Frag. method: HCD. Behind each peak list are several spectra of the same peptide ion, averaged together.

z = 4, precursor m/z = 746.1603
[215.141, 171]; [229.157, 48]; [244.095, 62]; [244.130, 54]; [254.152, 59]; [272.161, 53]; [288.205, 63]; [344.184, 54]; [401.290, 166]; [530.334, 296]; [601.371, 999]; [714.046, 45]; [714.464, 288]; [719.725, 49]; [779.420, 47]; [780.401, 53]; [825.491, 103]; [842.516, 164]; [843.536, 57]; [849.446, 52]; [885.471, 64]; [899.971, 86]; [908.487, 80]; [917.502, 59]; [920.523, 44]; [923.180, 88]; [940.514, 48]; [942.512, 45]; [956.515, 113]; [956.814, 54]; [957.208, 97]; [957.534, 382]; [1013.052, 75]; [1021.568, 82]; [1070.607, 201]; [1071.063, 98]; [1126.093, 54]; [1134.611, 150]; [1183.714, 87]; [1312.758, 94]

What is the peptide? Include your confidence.
LTGLEHEKLLDEYKELLDQIAELLR (0.99)

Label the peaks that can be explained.
215.141: b2 | 244.095: internal-DQ | 254.152: b3-18 | 272.161: b3 | 288.205: y2 | 401.290: y3 | 530.334: y4 | 601.371: y5 | 714.046: b18^3 | 714.464: y6 | 780.401: b7 | 825.491: y7-17 | 842.516: y7 | 899.971: b15^2 | 908.487: b8 | 923.180: y23^3 | 940.514: y8-17 | 956.515: b16^2 | 957.534: y8 | 1013.052: b17^2 | 1021.568: b9 | 1070.607: y9 | 1126.093: b19-17^2 | 1134.611: b19^2 | 1183.714: y10 | 1312.758: y11

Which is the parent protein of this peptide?
DNA gyrase subunit A (gyrA, P0AES4), residues 466 to 490.

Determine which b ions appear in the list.
b2, b3, b7, b8, b9, b15, b16, b17, b18 and b19.